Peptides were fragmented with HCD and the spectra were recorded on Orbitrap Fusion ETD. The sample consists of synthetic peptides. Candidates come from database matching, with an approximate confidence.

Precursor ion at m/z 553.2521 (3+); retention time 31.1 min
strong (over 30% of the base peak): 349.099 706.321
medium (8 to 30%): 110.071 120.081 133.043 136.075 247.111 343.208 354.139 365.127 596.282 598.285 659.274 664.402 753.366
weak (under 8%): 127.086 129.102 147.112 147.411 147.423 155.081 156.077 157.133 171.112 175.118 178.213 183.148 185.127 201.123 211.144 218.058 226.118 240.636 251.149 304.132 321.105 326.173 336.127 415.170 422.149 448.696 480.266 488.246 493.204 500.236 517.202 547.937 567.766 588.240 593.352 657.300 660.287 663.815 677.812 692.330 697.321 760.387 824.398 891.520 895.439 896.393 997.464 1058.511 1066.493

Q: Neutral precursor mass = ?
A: Evaluating 3 × (m/z − 1.00728) gives 1656.734 Da.

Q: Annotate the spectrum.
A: y2 at 247.111 | y3 at 304.132 | y9^2 at 500.236 | b3 at 354.139 | b4 at 517.202 | b5 at 588.240 | b6 at 659.274 | b9 at 997.464 | b10^2 at 567.766 | b11^2 at 596.282 | b12^2 at 677.812 | b13^2 at 706.321 | b3-18 at 336.127 | b13-18^2 at 697.321 | internal GP-28 at 127.086 | internal GP at 155.081 | internal PQ at 226.118 | internal LH at 251.149 | internal HGYG at 415.170 | imm(H) at 110.071 | imm(Y) at 136.075 | b6 M+1 at 660.287

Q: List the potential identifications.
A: SEHYAAPQLHGYGPM (prob. 99%)

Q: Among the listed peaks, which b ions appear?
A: b3, b4, b5, b6, b9, b10, b11, b12 and b13.

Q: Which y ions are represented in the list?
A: y2, y3 and y9.

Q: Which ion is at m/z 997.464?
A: The ion at m/z 997.464 is b9, corresponding to the first 9 residues (SEHYAAPQL), charge 1+.

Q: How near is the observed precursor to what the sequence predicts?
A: By calculation the m/z is 553.2524, which means an error of -0.6 ppm.